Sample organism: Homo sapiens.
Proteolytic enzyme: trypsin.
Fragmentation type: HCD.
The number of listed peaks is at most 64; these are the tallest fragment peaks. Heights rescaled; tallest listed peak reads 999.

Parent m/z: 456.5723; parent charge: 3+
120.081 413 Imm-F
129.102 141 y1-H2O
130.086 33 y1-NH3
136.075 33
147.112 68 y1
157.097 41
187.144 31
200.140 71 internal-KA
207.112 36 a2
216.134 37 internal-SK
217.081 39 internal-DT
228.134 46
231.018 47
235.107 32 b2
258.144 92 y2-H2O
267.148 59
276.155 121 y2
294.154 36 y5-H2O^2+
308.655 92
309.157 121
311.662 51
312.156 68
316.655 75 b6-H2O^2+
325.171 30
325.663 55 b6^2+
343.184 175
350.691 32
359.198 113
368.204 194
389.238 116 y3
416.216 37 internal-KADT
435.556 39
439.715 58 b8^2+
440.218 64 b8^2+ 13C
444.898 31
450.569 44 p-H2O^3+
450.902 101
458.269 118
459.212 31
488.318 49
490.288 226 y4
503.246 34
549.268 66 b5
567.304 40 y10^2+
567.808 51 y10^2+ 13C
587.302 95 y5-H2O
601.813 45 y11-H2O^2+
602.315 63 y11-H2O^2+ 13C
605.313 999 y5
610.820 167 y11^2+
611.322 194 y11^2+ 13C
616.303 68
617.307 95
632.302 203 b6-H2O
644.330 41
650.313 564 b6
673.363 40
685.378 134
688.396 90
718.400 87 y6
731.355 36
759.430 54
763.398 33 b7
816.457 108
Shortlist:
1. FSKADTIDTIEK [0.99]
Molecular formula: C60H98N14O22; Monoisotopic mass: 1366.6980 Da; Share of listed intensity explained: 67%; Backbone bonds with an ion: 9 of 11; Taxon: Homo sapiens; Observed mass: 1366.695 Da